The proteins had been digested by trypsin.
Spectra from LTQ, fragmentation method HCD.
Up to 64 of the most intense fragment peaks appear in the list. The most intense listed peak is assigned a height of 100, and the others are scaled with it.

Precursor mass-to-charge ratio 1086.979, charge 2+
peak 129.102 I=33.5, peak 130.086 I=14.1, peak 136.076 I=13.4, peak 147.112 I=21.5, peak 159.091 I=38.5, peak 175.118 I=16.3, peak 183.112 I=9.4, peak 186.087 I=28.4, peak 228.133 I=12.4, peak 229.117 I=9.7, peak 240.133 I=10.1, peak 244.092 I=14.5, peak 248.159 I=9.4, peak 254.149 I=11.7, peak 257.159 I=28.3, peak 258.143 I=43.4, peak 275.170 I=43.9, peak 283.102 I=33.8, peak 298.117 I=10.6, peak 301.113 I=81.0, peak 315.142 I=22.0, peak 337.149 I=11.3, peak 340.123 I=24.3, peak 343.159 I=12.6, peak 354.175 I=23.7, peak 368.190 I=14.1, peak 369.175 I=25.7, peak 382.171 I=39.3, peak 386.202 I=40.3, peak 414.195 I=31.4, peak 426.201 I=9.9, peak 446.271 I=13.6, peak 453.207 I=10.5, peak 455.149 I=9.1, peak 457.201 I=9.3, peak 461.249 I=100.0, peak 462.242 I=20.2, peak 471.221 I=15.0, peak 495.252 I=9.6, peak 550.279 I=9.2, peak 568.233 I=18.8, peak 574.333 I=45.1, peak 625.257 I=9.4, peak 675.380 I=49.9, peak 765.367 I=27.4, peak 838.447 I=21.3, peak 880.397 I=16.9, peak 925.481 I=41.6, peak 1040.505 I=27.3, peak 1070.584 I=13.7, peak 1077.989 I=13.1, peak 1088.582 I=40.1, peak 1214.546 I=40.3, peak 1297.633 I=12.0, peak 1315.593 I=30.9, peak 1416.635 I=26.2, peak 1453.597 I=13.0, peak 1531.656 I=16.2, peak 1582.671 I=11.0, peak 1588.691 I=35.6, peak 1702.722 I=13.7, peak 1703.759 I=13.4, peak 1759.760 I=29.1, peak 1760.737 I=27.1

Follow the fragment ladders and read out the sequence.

The precursor ion (m/z 1086.979, charge 2+) has a neutral mass of 2171.943 Da.

y fragments, read from the C-terminus, starting with one water and one proton (19.018):
y1 147.112: +128.094 = K
y2 275.170: +128.058 = Q
y3 461.249: +186.079 = W
y4 574.333: +113.084 = L/I
y5 675.380: +101.047 = T
y6 838.447: +163.067 = Y
y7 925.481: +87.034 = S
y8 1040.505: +115.024 = D
y ion 1214.546: +174.041 = unidentified residues
y ion 1315.593: +101.047 = T
y ion 1416.635: +101.042 = T
y ion 1531.656: +115.021 = D
y ion 1588.691: +57.035 = G
y ion 1702.722: +114.031 = N
y ion 1759.760: +57.038 = G
What remains between the final y ion and the whole peptide (MH+)? 413.19 = unidentified residues

From a start of one proton (1.007), the b ions read from the N-terminal end:
b ion 186.087: +185.080 = a gap (could be A + N, or G + Q, in either order)
b ion 301.113: +115.026 = D
b ion 414.195: +113.082 = L/I
b ion 471.221: +57.026 = G

Combined: (185.080 Da)DLGNGDTT(174.041 Da)DSYTLWQK. These steps give only the mass of each gap. I and L are not distinguished.

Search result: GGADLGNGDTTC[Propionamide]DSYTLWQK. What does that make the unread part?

Gap 185.080 -> GGA (185.080)
Gap 174.041 -> C[Propionamide] (174.046)
Peptide mass: 2171.943 Da (calculated).

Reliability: probable
Identified fragments:
- y(3), 461.249
- b(4), 301.113
- y(5), 675.380
- y(4), 574.333
- y(2), 275.170
- y(2)-NH3, 258.143
- y(7), 925.481
- y(9), 1214.546
- a(5), 386.202
- immonium W, 159.091
- y(13), 1588.691
- b(4)-H2O, 283.102
- y(1)-H2O, 129.102
- b(5), 414.195
- y(10), 1315.593
- y(15), 1759.760
- b(3), 186.087
- y(2)-H2O, 257.159
- y(8), 1040.505
- y(11), 1416.635
- internal WQ, 315.142
- y(1), 147.112
- y(6), 838.447
- b(7)-NH3, 568.233
- y(12), 1531.656
- b(6), 471.221
- internal GAD, 244.092
- y(1)-NH3, 130.086
- y(14), 1702.722
- immonium Y, 136.076
- prec-H2O++, 1077.989
- b(6)-H2O, 453.207
- internal DL, 229.117
- b(8)-NH3, 625.257